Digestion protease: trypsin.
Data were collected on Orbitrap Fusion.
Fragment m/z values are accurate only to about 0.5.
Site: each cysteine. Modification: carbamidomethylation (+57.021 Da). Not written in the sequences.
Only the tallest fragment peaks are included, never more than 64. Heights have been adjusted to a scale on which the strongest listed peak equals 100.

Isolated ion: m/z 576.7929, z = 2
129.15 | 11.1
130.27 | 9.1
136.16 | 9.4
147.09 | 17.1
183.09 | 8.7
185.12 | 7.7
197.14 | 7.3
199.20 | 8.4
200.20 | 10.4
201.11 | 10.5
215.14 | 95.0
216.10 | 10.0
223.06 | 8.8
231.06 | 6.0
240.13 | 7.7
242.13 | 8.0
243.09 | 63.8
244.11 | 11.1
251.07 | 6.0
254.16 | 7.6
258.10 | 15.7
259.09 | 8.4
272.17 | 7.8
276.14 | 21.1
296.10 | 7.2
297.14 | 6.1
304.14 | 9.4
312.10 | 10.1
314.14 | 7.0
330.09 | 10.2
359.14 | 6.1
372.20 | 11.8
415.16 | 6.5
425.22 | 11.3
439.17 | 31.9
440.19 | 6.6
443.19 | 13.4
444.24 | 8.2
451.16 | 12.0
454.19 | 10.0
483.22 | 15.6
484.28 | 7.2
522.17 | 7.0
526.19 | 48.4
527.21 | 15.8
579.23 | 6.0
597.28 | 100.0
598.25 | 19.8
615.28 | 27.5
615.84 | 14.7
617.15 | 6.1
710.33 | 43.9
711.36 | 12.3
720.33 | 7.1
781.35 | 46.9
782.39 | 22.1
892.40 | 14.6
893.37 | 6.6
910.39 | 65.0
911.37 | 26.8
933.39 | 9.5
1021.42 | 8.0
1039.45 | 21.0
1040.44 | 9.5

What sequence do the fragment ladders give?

The precursor sits at m/z 576.7929 with charge 2+, so the neutral mass is 1151.571 Da.

Starting from water plus a proton (19.018), the y series reads from the C-terminus:
y1 147.09: +128.07 = K/Q
y2 276.14: +129.05 = E
y3 439.17: +163.03 = Y
y4 526.19: +87.02 = S
y5 597.28: +71.09 = A
y6 710.33: +113.05 = L/I
y7 781.35: +71.02 = A
y8 910.39: +129.04 = E
y9 1039.45: +129.06 = E
Intact peptide (MH+) less the final y ion: 113.13 = L/I

With a proton (1.007) as the starting point, the b ladder from the N-terminus reads:
b2 243.09: +242.08 = a gap that could be E + L/I, or K/Q + N
b3 372.20: +129.11 = E
b4 443.19: +70.99 = A

Sequence matched: LEEAIASYEK (theoretical mass 1151.571 Da). The steps do not tell L from I or K from Q, so the letters chosen there are not shown by the ladders.

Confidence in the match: 99%
Ion assignments:
129.15 y1-H2O
136.16 imm(Y)
147.09 y1
215.14 a2
243.09 b2
258.10 y2-H2O
276.14 y2
372.20 b3
415.16 a4
425.22 b4-H2O
439.17 y3
440.19 y3 iso1
443.19 b4
526.19 y4
527.21 y4 iso1
579.23 y5-H2O
597.28 y5
598.25 y5 iso1
710.33 y6
711.36 y6 iso1
781.35 y7
782.39 y7 iso1
892.40 y8-H2O
910.39 y8
911.37 y8 iso1
1021.42 y9-H2O
1039.45 y9
1040.44 y9 iso1